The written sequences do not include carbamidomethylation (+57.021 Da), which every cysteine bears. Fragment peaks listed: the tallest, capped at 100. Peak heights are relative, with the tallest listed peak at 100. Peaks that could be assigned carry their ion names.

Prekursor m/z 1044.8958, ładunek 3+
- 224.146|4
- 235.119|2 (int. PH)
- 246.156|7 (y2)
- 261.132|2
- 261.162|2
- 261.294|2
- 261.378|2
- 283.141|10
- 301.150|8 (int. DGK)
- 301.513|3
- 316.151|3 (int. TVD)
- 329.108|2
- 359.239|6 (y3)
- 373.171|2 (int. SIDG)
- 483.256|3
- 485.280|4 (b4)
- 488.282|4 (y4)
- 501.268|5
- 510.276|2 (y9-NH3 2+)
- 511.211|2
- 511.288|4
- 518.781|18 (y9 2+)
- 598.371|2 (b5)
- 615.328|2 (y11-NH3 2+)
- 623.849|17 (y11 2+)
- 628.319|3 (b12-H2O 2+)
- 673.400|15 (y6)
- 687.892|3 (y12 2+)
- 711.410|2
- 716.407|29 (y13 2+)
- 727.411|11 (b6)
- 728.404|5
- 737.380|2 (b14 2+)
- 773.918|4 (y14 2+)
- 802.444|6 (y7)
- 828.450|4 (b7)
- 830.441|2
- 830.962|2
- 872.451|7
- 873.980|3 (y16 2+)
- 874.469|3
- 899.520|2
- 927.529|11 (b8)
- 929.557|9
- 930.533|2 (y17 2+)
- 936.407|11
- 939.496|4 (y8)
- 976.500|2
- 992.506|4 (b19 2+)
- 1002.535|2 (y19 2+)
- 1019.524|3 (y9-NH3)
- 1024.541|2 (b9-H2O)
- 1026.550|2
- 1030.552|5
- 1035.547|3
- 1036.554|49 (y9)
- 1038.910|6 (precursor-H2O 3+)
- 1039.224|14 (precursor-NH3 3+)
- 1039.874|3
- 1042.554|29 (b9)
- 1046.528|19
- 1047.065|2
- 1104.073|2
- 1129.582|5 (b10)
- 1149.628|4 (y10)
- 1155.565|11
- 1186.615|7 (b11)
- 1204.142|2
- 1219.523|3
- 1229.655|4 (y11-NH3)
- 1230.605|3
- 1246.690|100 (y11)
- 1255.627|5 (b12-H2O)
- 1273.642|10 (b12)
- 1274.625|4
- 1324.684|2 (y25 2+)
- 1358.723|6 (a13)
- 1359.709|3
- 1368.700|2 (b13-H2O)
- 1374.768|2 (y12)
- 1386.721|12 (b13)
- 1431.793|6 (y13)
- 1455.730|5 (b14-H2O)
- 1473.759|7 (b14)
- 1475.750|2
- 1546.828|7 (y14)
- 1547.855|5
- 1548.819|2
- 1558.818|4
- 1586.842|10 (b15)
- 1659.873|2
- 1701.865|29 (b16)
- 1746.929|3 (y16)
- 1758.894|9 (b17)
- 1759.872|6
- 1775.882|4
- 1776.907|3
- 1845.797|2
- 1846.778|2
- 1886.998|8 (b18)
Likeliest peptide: TINRLETVDSGSISIDGKPLPHEGKELAR
Confidence: very strong, 99%
Competing matches: n/a
Chemical formula: C134H226N40O46; Calculated mass: 3131.6575 Da; Share of listed intensity explained: 75%; Measured neutral mass: 3131.666 Da; Residues whose order the peaks leave open: T1-R4, G24-K25, A28-R29

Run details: Source species: Streptomyces peucetius subsp. caesius. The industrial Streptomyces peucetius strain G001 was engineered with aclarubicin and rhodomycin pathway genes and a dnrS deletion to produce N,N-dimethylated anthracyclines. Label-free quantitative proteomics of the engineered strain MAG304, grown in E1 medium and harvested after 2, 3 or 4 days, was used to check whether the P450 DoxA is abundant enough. Cleavage enzyme: trypsin. Tandem mass spectra were obtained on Q Exactive HF by means of HCD fragmentation.